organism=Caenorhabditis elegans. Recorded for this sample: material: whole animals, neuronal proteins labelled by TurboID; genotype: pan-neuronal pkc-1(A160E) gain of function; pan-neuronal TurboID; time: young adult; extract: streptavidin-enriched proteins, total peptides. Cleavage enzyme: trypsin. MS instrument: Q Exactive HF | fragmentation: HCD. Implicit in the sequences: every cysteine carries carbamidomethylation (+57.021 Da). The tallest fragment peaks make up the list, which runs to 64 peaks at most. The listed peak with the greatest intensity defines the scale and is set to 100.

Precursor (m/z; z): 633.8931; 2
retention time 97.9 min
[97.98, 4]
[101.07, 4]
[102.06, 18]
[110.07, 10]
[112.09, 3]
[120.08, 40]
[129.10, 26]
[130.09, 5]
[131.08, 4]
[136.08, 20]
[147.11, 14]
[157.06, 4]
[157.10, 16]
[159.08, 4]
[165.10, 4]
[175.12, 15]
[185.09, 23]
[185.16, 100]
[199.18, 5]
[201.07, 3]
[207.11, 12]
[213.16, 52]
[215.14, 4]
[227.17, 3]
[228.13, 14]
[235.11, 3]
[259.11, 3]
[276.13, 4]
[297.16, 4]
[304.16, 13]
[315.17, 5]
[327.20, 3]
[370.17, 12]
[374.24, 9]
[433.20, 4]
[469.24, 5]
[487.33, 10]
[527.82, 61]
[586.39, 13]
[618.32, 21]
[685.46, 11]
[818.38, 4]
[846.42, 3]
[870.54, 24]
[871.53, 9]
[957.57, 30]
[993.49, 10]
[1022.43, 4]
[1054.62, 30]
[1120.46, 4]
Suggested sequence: VLPSGQVVLGGIK, probability 0.65; else VLPSGQVVLGGLK, probability 0.30
Peak annotations for the first candidate: 147.11 is y1, 374.24 is y4, 487.33 is y5, 586.39 is y6, 685.46 is y7, 870.54 is y9, 957.57 is y10, 1054.62 is y11, 527.82 is y11++, 213.16 is b2, 129.10 is y1-H2O, 130.09 is y1-NH3, 185.16 is a2, 157.10 is internal PS-CO, 185.09 is internal PS, 228.13 is internal QV, 327.20 is internal QVV, 370.17 is internal PSGQ, 469.24 is internal PSGQV, 101.07 is immonium Q